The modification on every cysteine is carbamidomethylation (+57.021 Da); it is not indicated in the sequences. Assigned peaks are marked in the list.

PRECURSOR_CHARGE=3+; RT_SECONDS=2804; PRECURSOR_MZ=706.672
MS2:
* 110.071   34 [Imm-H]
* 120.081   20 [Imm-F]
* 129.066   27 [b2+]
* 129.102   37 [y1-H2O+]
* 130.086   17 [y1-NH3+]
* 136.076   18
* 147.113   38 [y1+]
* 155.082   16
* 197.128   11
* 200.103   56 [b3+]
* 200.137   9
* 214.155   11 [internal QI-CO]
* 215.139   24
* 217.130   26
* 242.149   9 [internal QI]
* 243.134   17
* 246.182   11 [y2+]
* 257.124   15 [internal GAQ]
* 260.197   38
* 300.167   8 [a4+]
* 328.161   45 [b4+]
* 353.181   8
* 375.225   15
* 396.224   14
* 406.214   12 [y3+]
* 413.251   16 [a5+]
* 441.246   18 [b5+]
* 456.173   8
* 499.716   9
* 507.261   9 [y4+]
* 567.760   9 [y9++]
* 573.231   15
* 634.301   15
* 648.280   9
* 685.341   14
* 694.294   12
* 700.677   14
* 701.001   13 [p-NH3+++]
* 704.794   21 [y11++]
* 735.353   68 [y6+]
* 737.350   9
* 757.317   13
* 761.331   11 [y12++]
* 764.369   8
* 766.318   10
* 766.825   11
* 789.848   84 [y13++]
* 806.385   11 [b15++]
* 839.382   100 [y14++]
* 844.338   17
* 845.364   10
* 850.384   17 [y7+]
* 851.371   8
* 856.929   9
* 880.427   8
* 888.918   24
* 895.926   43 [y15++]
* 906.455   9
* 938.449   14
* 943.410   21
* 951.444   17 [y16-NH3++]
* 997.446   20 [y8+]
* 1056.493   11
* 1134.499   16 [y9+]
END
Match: AGAQIVGINCHFDPMTCVK [almost certain, 99%]
Modified residues: only the fixed ones
Chemical formula: C90H144N26O27S3
Calculated mass: 2116.9856 Da
Explained intensity: 63%
Bond coverage: 15 of 18
Precursor neutral mass: 2116.994 Da

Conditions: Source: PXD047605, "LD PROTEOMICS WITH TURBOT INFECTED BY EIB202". Source species: Scophthalmus maximus. Experimental condition: material: liver lipid droplets; time: 48 hours post-injection; treatment: PBS injection (control). For digestion, trypsin was used. Fragmentation was carried out by HCD, with Q Exactive HF as the instrument.